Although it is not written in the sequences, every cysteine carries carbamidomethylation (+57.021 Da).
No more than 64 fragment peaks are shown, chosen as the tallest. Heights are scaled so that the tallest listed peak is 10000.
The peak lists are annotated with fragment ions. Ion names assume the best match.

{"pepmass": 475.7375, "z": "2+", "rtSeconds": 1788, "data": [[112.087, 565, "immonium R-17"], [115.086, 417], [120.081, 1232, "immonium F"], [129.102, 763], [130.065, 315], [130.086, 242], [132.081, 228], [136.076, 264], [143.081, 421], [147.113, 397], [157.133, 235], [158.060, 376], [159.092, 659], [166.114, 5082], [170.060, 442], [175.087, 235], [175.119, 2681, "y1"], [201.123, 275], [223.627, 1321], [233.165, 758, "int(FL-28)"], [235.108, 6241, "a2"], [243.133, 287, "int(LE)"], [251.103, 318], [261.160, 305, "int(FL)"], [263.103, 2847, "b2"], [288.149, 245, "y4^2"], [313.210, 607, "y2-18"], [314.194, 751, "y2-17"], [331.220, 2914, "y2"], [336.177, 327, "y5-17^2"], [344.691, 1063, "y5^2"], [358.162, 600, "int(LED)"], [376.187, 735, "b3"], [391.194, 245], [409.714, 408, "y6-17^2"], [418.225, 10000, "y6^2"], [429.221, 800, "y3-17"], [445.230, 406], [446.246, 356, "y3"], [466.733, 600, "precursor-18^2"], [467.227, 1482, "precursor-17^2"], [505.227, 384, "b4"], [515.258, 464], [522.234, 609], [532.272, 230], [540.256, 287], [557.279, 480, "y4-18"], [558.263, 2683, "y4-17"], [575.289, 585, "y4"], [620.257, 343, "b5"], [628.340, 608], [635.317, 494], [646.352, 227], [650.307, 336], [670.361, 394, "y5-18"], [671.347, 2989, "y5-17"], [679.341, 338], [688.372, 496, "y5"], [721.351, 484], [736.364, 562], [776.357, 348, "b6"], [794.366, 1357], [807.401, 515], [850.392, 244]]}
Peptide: DFLEDRR, probability 99%
Modifications: none | Molecular formula: C40H63N13O14 | Calculated monoisotopic mass: 949.4617 Da | Precursor error: -1.4 ppm | Intensity explained: 70% | Backbone bonds with an ion: 6 of 6 | Species: Homo sapiens | Order not fixed by the main ion series: none

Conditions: Biological source: Homo sapiens. Experimental condition: material: retinal pigment epithelium, organelle-enriched fraction; clinical group: early AMD (Minnesota Grading System stage 2). Digested with trypsin. MS instrument: Orbitrap Fusion Lumos.